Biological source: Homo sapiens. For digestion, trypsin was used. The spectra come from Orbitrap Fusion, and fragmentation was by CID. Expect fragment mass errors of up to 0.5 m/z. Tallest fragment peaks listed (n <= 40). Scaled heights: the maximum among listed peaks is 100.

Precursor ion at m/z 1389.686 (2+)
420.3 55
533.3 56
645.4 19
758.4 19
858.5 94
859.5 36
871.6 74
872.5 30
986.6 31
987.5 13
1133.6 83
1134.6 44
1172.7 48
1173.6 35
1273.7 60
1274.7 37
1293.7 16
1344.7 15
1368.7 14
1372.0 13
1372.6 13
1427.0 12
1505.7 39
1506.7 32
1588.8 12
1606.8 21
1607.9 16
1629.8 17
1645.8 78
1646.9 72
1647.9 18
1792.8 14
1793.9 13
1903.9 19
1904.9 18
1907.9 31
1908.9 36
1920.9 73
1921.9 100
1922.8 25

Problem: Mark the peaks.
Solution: {"420.3": "b1", "533.3": "b2", "645.4": "y6", "758.4": "y7", "858.5": "b5", "859.5": "b5 M+1", "871.6": "y8", "872.5": "y8 M+1", "986.6": "y9", "987.5": "y9 M+1", "1133.6": "b7", "1134.6": "b7 M+1", "1172.7": "y11", "1173.6": "y11 M+1", "1273.7": "y12", "1274.7": "y12 M+1", "1293.7": "b8", "1368.7": "y13-H2O", "1505.7": "b10", "1506.7": "b10 M+1", "1588.8": "b11-H2O", "1606.8": "b11", "1607.9": "b11 M+1", "1645.8": "y15", "1646.9": "y15 M+1", "1792.8": "b13", "1793.9": "b13 M+1", "1903.9": "y17-NH3", "1904.9": "y17-NH3 M+1", "1907.9": "b14", "1908.9": "b14 M+1", "1920.9": "y17", "1921.9": "y17 M+1"}

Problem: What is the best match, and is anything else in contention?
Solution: (tmtpro)-DIPLDC(cam)DC(cam)VLTGEDILGEVANR - 99%

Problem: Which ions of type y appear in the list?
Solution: y6, y7, y8, y9, y11, y12, y15 and y17.

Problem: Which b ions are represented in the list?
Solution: b1, b2, b5, b7, b8, b10, b11, b13 and b14.